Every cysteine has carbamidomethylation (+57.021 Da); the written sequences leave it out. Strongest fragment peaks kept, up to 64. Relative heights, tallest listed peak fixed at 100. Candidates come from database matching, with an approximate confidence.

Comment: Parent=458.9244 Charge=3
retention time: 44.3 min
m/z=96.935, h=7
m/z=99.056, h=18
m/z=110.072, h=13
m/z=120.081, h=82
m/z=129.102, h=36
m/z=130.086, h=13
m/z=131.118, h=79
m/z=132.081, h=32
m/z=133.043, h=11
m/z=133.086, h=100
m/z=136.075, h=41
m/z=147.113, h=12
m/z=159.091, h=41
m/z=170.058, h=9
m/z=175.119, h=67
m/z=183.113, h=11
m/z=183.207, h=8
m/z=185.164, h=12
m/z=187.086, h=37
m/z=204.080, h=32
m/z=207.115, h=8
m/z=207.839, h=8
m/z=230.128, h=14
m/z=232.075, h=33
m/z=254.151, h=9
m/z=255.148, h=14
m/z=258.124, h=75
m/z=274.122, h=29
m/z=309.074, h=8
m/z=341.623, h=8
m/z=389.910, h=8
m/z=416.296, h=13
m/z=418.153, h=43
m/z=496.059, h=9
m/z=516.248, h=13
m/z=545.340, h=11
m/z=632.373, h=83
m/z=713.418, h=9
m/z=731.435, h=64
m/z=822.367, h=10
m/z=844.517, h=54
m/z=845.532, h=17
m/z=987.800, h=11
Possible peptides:
* LCAWLVSELKR	very strong
Precursor mass error: +1.8 ppm; Intensity explained: 34%; Bonds covered: 7 of 10; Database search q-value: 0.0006; Neutral mass: 1373.751 Da
Fragment matches: y1 +R (175.119) | y3 +LK (416.296) | y4 +E (545.340) | y5 +S (632.373) | y6 +V (731.435) | y7 +L (844.517) | b2 +LC (274.122) | internal CAW (418.153) | imm(C(cam)) (133.043) | imm(W) (159.091)

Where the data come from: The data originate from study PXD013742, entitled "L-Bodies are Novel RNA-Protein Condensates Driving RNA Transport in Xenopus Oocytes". This sample is of Xenopus laevis origin. Conditions of this sample: material: oocyte lysate, cross-linked, size-exclusion void-volume fractions; time: stage II oocyte. The proteins were cleaved with trypsin. For these measurements the instrument was Q Exactive.